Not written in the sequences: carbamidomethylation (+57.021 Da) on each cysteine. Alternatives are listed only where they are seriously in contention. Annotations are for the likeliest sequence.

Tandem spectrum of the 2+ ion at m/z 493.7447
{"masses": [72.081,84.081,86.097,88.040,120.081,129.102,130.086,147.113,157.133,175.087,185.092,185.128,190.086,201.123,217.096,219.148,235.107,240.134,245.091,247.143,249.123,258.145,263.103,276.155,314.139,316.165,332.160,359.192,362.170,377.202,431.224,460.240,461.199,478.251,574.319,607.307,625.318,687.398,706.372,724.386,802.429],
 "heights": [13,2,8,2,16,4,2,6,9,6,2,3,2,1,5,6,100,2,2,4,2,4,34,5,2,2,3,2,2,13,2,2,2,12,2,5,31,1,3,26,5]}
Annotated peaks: y1 +K (147.113), y2 +E (276.155), y3 +T (377.202), y4 +T (478.251), y5 +F (625.318), y6 +V (724.386), b2 +DF (263.103), b3 +V (362.170), y1-H2O (129.102), y1-NH3 (130.086), y2-H2O (258.145), y3-H2O (359.192), y4-H2O (460.240), y5-H2O (607.307), y6-H2O (706.372), b2-H2O (245.091), a1 (88.040), a2 (235.107), FV-CO internal (219.148), FV internal (247.143), FT internal (249.123), imm(V) (72.081), imm(K-NH3) (84.081), imm(F) (120.081)
Likeliest peptide: DFVFTTEK (very strong)
Mods: none | Precursor error: -0.8 ppm | Explained intensity: 84% | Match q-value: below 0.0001 | Protein match: Dienelactone hydrolase domain-containing protein (SMACR_09573, A0A8S8Z9P7) | Protein positions: 181-188 | Protein's organism: Sordaria macrospora | Observed mass: 985.475 Da

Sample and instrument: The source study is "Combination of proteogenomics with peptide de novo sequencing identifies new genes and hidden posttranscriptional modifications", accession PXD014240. This sample is of Sordaria macrospora origin. Experimental condition: strain: R19027 (wild type); genotype: wild type; genome: PRJNA391581; material: mycelium; time: 7 days; medium: BMM liquid medium; method: trypsin digestion, pH 8. Proteolytic enzyme: trypsin.